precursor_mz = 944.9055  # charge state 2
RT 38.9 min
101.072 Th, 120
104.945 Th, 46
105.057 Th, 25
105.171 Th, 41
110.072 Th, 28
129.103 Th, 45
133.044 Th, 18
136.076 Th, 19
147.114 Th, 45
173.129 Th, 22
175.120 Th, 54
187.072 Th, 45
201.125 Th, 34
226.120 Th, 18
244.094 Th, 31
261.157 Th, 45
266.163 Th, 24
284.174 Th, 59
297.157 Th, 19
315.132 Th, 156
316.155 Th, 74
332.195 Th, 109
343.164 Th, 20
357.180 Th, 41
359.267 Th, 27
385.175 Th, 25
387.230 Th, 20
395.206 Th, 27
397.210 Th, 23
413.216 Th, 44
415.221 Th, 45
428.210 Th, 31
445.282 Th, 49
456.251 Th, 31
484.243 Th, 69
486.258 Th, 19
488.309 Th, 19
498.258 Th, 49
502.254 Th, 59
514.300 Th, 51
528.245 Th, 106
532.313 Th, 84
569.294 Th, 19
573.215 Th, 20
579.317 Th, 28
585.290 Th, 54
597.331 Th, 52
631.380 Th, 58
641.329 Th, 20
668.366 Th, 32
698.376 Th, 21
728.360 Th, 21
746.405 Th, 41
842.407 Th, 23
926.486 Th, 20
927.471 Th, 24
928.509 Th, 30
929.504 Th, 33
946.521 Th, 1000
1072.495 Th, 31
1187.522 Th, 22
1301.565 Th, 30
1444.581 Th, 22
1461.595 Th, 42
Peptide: ADQLC[+57.0215]NDTENSLN[+0.9840]EHK
P(correct): 99%
Mods: carbamidomethylation on C5 and deamidation on N13; Precursor mass error: +3.2 ppm; Intensity explained: 29%; Backbone bonds with an ion: 13 of 15; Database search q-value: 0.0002; Taxon: Candida albicans; Precursor neutral mass: 1887.796 Da
Peaks accounted for: {"147.114": "y1", "284.174": "y2", "413.216": "y3", "528.245": "y4", "641.329": "y5", "728.360": "y6", "842.407": "y7", "1072.495": "y9", "1187.522": "y10", "1301.565": "y11", "1461.595": "y12", "187.072": "b2", "315.132": "b3", "129.103": "y1-H2O", "266.163": "y2-H2O", "395.206": "y3-H2O", "1444.581": "y12-NH3", "316.155": "internal-SLN[+0.9840]", "357.180": "internal-DQL", "101.072": "imm Q", "110.072": "imm H", "133.044": "imm C(cam)"}

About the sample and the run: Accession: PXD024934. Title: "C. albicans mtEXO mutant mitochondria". The analysed material came from Candida albicans. Sample conditions: material: isolated mitochondria; extract: FASP trypsin digest. For digestion, trypsin was used. MS2 spectra: HCD, acquired on LTQ Orbitrap Elite.